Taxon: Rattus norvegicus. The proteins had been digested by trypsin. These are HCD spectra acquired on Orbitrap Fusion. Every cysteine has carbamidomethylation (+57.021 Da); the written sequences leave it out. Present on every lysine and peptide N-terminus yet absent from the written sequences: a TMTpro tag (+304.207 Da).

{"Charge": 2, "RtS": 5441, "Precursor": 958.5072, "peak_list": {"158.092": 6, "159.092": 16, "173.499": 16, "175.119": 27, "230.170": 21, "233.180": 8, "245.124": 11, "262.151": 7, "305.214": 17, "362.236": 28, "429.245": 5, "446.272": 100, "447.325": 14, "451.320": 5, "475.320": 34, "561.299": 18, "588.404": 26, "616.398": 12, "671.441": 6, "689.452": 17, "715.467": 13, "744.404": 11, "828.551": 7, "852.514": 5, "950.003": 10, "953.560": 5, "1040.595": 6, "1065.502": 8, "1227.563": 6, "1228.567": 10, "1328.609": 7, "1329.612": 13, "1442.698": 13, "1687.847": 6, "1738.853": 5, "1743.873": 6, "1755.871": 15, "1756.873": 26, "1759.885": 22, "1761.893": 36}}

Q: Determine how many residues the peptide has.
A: Length: 14 residues.

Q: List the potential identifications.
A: GLLTYTSWEDALSR
How sure: 99%
Other contenders: none close

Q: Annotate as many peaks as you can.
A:
175.119 y1
262.151 y2
446.272 y4
561.299 y5
1227.563 y10
1328.609 y11
362.236 b1
475.320 b2
588.404 b3
689.452 b4
852.514 b5
953.560 b6
1040.595 b7
158.092 y1-NH3
245.124 y2-NH3
429.245 y4-NH3
671.441 b4-H2O
447.325 a2
159.092 W immonium
305.214 cleaved tag

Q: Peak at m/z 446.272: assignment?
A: Assignment for m/z 446.272: y4, i.e. the last 4 residues (ALSR), charge 1+.

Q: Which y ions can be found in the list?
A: y1, y2, y4, y5, y10 and y11.

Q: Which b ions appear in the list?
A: b1, b2, b3, b4, b5, b6 and b7.

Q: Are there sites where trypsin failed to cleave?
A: No site was missed.